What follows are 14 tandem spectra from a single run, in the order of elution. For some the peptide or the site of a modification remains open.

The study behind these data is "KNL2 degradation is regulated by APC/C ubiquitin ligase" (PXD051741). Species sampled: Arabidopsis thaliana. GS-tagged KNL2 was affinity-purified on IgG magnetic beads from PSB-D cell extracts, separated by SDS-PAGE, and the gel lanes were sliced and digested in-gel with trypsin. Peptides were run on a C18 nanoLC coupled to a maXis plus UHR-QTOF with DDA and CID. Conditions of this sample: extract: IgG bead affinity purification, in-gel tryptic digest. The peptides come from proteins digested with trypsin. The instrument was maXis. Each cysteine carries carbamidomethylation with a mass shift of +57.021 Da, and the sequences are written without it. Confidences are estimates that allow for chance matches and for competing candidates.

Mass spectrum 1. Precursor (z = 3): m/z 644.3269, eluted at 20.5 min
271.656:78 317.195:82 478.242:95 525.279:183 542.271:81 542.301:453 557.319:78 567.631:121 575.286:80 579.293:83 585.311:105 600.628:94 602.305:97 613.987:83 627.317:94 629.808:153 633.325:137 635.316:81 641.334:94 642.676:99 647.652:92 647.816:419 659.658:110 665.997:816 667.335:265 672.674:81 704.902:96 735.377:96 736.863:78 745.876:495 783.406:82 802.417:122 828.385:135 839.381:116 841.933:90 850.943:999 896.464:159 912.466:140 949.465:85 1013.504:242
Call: TEPIGPSHVTNQQPQAAR, strong
Elemental formula: C81H131N27O28; Monoisotopic mass: 1929.9657 Da; Explained intensity: 44%; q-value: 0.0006; Neutral mass: 1929.959 Da
Annotation: 317.195: y3 | 542.301: y5 | 271.656: y5++ | 912.466: y8 | 1013.504: y9 | 745.876: y14++ | 802.417: y15++ | 850.943: y16++ | 567.631: y16+++ | 525.279: y5-NH3 | 736.863: y14-H2O++ | 841.933: y16-H2O++

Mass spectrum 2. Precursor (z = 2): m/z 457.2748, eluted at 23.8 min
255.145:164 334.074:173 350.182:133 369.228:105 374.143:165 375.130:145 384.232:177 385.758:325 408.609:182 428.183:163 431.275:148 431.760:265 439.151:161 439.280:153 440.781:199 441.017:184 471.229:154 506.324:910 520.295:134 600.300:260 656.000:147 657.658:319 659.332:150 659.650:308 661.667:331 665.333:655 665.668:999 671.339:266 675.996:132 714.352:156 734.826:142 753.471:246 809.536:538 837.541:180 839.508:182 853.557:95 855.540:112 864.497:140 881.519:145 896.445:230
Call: VGRAARAGR, weak
Neutral mass: 912.535 Da
Annotation: 384.232: b4

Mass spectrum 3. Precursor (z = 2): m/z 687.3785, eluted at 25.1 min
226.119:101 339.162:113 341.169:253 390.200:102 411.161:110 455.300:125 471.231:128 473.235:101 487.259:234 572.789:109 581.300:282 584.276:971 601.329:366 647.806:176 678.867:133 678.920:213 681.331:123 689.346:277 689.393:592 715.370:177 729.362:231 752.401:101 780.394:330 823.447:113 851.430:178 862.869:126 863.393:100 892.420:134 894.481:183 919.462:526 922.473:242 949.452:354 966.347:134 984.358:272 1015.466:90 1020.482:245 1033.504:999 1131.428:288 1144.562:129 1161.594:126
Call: VLKNGFNPEISR, strong
Elemental formula: C61H100N18O18; Monoisotopic mass: 1372.7463 Da; Explained intensity: 31%; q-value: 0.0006; Neutral mass: 1372.742 Da
Annotation: 601.329: y5 | 715.370: y6 | 919.462: y8 | 1033.504: y9 | 1161.594: y10 | 581.300: y10++ | 455.300: b4 | 1144.562: y10-NH3 | 572.789: y10-NH3++ | 678.867: parent-NH3++

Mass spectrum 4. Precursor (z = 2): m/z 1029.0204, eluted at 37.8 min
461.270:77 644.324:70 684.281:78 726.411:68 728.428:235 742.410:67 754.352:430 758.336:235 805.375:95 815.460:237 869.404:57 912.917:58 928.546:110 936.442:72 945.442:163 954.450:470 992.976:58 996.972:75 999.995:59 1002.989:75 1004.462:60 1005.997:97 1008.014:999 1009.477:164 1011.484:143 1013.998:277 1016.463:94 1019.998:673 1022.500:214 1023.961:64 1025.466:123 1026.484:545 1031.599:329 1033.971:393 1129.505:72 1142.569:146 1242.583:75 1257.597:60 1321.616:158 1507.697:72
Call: DK[+42.0106]SEAIDNDVISPAVGSGIK, weak
Neutral mass: 2056.026 Da
Annotation: 461.270: y5 | 728.428: y8 | 815.460: y9 | 928.546: y10 | 1129.505: b10 | 1242.583: b11

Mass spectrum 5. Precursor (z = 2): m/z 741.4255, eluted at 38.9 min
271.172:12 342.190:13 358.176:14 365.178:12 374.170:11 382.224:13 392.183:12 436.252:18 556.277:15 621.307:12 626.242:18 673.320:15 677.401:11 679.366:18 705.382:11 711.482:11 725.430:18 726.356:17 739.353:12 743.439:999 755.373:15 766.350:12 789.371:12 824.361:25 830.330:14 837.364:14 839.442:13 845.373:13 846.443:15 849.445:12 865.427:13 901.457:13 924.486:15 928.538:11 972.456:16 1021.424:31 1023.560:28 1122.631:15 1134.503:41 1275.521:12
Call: ALEFGHAVVVVVNK, strong
Elemental formula: C69H112N18O18; Monoisotopic mass: 1480.8402 Da; Explained intensity: 5%; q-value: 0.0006; Neutral mass: 1480.836 Da
Annotation: 726.356: b7 | 924.486: b9 | 1023.560: b10 | 1122.631: b11

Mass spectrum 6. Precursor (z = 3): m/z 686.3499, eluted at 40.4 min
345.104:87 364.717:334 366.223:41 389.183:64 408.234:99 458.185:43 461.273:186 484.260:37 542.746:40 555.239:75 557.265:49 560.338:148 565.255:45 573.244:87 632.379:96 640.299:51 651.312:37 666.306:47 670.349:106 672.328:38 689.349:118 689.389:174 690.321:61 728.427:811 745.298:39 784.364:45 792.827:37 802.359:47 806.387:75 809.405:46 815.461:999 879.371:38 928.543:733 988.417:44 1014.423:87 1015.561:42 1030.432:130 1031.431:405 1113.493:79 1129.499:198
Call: DK[+42.0106]SEAIDNDVISPAVGSGIK, moderate; [+42.0106]-DKSEAIDNDVISPAVGSGIK, very weak
Neutral mass: 2056.028 Da
Annotation, assuming the first: 461.273: y5 | 560.338: y6 | 728.427: y8 | 364.717: y8++ | 815.461: y9 | 408.234: y9++ | 928.543: y10 | 573.244: b5 | 1030.432: b9 | 1129.499: b10 | 565.255: b10++ | 555.239: b5-H2O | 345.104: internal-DND | 458.185: internal-IDND

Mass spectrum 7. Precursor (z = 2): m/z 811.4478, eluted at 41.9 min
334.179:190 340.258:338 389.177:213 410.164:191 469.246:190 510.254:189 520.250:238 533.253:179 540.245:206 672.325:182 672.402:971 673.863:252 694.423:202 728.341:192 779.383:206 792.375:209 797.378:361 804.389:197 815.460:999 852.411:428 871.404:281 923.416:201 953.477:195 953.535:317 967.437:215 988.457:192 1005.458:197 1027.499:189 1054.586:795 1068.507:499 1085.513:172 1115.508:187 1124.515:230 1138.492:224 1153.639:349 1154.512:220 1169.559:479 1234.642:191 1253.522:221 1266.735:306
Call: IIILTDADVDGAHIR, strong
Elemental formula: C71H120N20O23; Monoisotopic mass: 1620.8835 Da; Explained intensity: 13%; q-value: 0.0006; Neutral mass: 1620.881 Da
Annotation: 953.477: y9 | 1068.507: y10 | 1169.559: y11 | 340.258: b3

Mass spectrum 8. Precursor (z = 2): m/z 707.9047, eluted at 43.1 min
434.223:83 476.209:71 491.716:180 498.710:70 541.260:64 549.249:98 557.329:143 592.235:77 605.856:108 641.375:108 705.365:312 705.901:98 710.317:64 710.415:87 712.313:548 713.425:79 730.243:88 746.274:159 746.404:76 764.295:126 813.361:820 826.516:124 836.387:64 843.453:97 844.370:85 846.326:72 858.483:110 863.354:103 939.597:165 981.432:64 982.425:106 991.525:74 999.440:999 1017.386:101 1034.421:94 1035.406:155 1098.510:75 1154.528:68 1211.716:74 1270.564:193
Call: GFGDVILRPALEK, strong
Elemental formula: C65H107N17O18; Monoisotopic mass: 1413.7980 Da; Explained intensity: 13%; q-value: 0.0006; Neutral mass: 1413.795 Da
Annotation: 557.329: y5 | 713.425: y6 | 826.516: y7 | 939.597: y8 | 605.856: y11++ | 476.209: b5 | 858.483: b8

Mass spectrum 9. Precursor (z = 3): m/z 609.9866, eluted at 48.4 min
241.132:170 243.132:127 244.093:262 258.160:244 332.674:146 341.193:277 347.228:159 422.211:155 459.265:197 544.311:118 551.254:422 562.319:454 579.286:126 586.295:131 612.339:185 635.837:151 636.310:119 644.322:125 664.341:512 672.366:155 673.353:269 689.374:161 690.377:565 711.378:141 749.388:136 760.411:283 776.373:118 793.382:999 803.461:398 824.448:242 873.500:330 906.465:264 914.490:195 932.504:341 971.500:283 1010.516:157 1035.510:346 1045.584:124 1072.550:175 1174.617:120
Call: WVAAINTTFDHIGGGLR, strong
Elemental formula: C83H126N24O23; Monoisotopic mass: 1826.9428 Da; Explained intensity: 10%; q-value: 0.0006; Neutral mass: 1826.938 Da
Annotation: 459.265: y5 | 971.500: y9 | 1072.550: y10 | 644.322: y12++ | 258.160: a2

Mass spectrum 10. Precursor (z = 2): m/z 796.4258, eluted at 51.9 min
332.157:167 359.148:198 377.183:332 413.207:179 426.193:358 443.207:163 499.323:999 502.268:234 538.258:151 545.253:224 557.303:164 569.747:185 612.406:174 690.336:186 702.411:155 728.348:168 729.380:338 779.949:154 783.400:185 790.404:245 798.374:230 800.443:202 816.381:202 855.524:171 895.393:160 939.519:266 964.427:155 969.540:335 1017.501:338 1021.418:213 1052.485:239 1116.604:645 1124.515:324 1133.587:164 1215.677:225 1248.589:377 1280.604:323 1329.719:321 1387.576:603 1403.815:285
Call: VYNVFDNQLPAALK, strong
Elemental formula: C74H114N18O21; Monoisotopic mass: 1590.8406 Da; Explained intensity: 28%; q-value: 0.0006; Neutral mass: 1590.837 Da
Annotation: 499.323: y5 | 612.406: y6 | 969.540: y9 | 1116.604: y10 | 1215.677: y11 | 1329.719: y12 | 377.183: b3

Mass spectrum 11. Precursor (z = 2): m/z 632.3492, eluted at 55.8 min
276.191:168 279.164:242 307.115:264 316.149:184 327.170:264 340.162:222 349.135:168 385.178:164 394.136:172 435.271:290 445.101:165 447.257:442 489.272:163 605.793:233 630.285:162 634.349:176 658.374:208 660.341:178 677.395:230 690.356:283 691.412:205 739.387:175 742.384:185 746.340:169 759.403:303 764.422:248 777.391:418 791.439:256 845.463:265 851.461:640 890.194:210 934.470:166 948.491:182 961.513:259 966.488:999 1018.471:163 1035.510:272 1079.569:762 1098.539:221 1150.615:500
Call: IALDSSLELFR, very strong
Elemental formula: C57H94N14O18; Monoisotopic mass: 1262.6871 Da; Explained intensity: 35%; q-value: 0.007; Neutral mass: 1262.684 Da
Annotation: 435.271: y3 | 677.395: y5 | 764.422: y6 | 851.461: y7 | 966.488: y8 | 1079.569: y9 | 1150.615: y10 | 316.149: internal-LDS

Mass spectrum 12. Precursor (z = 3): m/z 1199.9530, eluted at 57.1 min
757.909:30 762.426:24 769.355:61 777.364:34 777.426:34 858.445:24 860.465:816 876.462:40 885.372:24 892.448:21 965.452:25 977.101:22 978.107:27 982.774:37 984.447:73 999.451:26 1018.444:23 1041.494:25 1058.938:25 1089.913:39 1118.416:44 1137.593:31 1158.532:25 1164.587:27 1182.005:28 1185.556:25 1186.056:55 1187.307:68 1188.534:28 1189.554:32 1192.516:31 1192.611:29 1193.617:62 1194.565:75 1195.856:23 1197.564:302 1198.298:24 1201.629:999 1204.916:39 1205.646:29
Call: unidentified
Neutral mass: 3596.837 Da

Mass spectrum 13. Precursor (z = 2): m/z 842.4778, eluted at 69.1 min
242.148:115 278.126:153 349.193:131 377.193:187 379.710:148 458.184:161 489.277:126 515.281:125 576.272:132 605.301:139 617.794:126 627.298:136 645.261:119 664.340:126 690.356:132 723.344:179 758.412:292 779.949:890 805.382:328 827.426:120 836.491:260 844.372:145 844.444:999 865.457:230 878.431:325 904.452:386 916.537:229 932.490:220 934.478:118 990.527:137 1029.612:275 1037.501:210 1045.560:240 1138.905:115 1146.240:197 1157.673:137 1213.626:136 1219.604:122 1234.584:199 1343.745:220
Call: GAIVDAGAITDIVEVLK, strong
Elemental formula: C75H130N18O25; Monoisotopic mass: 1682.9455 Da; Explained intensity: 11%; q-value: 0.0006; Neutral mass: 1682.941 Da
Annotation: 916.537: y8 | 1029.612: y9 | 1157.673: y11 | 1343.745: y13 | 242.148: b3

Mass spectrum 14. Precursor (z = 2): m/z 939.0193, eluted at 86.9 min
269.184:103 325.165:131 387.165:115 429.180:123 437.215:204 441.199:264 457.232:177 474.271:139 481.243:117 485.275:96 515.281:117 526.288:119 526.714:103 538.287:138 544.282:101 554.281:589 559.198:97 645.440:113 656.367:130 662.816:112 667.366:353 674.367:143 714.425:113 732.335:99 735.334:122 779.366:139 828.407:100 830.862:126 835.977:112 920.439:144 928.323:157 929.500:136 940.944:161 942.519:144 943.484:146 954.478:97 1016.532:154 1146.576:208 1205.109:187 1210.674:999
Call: [-17.0265]-QSEILLPLADELNIIGR, strong
Elemental formula: C84H141N21O27; Monoisotopic mass: 1876.0306 Da; Explained intensity: 36%; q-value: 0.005; Neutral mass: 1876.024 Da
Annotation: 929.500: y8 | 1210.674: y11 | 441.199: b4 | 554.281: b5 | 667.366: b6 | 526.288: a5